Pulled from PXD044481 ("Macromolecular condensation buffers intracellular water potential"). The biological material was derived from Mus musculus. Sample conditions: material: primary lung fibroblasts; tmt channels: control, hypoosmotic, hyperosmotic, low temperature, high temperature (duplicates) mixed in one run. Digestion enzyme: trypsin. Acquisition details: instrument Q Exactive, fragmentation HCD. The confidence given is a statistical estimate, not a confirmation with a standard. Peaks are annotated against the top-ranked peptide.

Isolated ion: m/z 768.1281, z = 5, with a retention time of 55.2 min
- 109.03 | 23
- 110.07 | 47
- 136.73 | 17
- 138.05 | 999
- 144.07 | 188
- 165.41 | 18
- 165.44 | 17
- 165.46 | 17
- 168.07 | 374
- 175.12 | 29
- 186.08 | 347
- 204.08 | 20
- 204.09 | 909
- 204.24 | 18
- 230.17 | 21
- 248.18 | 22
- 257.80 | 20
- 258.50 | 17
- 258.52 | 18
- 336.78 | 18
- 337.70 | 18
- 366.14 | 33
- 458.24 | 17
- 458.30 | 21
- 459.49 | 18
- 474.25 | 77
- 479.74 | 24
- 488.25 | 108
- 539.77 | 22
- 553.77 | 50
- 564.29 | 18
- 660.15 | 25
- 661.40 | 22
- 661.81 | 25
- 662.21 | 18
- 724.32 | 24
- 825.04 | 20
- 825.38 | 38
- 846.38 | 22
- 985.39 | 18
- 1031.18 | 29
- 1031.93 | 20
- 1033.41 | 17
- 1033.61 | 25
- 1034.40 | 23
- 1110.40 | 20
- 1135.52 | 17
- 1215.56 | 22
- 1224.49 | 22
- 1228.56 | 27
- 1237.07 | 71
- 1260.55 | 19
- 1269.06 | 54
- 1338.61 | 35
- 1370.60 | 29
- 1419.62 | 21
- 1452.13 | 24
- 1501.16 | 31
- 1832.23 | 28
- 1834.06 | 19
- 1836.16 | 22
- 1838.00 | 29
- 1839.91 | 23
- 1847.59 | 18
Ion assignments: y1 +R at 175.12 | y5 at 564.29 | y6 +C(cam) at 724.32 | y8 +C(cam)T at 985.39 | b6 2+ at 488.25 | b6-NH3 2+ at 479.74 | HexNAc fragment at 138.05 | HexNAc fragment at 144.07 | HexNAc-2H2O at 168.07 | HexNAc-H2O at 186.08 | HexNAc at 204.09 | HexHexNAc at 366.14 | Y1 3+ at 846.38 | Y1 2+ at 1269.06 | Y2 2+ at 1370.60 | imm. H at 110.07 | intact tag at 230.17
Shortlist:
- (tmt)-RHEEGHM(ox)LN(HexNAc5Hex3)C(cam)TC(cam)FGQGR with an M+1 precursor (90%)
Modified residues: a TMT 6/10/11-plex tag on the N-terminus, oxidation on M7, an N-glycan of composition HexNAc5Hex3 on N9, carbamidomethylation on C10 and carbamidomethylation on C12
Chemical formula: C149[13C]4H244N37[15N]O70S3
Theoretical neutral mass: 3834.5968 Da
Bond coverage: 5 of 16
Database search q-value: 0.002
Protein match: Fibronectin (Fn1, P11276)
Species: Mus musculus
Neutral mass: 3835.604 Da (M+1 peak)
Order not shown by the fragments: R1-H6, M7-N9, C10-T11, F13-G16